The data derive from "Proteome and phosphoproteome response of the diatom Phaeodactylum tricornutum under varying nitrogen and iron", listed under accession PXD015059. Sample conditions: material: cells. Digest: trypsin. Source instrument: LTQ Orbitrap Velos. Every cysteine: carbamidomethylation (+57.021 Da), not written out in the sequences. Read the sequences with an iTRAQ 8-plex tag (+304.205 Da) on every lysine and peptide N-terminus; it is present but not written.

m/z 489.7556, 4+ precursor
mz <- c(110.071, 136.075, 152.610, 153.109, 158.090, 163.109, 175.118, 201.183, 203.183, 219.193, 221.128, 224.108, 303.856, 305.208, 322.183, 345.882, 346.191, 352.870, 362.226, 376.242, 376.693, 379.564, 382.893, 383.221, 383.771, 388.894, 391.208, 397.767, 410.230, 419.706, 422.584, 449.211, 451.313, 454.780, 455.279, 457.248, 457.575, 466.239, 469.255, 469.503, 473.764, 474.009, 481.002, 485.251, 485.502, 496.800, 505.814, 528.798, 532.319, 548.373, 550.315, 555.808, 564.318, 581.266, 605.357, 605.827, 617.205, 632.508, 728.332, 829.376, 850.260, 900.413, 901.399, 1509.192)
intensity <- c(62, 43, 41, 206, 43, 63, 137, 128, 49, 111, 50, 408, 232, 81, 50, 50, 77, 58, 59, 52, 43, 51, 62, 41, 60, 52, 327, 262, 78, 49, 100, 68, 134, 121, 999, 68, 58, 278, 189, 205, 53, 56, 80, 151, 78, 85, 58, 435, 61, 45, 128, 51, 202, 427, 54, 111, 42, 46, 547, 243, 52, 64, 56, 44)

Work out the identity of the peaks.
175.118 is y1 +R; 466.239 is y3 +QY; 581.266 is y4 +D; 728.332 is y5 +F; 829.376 is y6 +T; 900.413 is y7 +A; 362.226 is b1 +G; 397.767 is b2++ +K; 455.279 is b3++ +D; 528.798 is b4++ +M[Oxidation]; 564.318 is b5++ +A; 158.090 is y1-NH3; 449.211 is y3-NH3; 555.808 is b5-NH3++; 605.827 is b6-H2O++; 485.251 is p-H2O++++; 485.502 is p-NH3++++; 136.075 is imm. Y; 305.208 is tag ion

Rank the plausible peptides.
GKDM[Oxidation]ATFDQYR, probability 99%

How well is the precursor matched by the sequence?
We calculate m/z 489.7581, so the error is -5.1 ppm.